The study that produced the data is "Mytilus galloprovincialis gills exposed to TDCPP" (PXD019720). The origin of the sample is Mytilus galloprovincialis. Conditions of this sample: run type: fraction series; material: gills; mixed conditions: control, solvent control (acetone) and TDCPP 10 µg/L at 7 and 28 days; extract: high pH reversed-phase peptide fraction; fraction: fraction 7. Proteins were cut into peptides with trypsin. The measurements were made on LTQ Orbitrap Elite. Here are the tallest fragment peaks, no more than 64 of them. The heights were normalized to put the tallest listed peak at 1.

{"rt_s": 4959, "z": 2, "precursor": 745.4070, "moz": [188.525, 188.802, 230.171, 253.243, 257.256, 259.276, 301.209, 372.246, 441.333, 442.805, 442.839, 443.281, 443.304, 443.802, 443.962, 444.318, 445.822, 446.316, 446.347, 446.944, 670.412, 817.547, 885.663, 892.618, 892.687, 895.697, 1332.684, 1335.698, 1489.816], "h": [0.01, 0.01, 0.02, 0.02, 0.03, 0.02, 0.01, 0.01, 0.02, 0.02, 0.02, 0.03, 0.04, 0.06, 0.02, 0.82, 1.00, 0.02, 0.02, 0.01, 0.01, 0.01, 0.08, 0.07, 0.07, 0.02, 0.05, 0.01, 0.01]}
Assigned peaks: b3 at 443.281 | tag ion at 230.171 | p at 1489.816 | b5 at 670.412 | b2 at 372.246 | b1 at 301.209
Matches:
1. (+229.16)-AAAVQAFNQANR (confidence 90%)
Molecular formula: C61[13C]4H105N20[15N]O19
Precursor mass error: -0.4 ppm
Matched intensity: 4%
Cleavages seen: 4 of 11
Residues whose order the peaks leave open: V4-Q5, A6-R12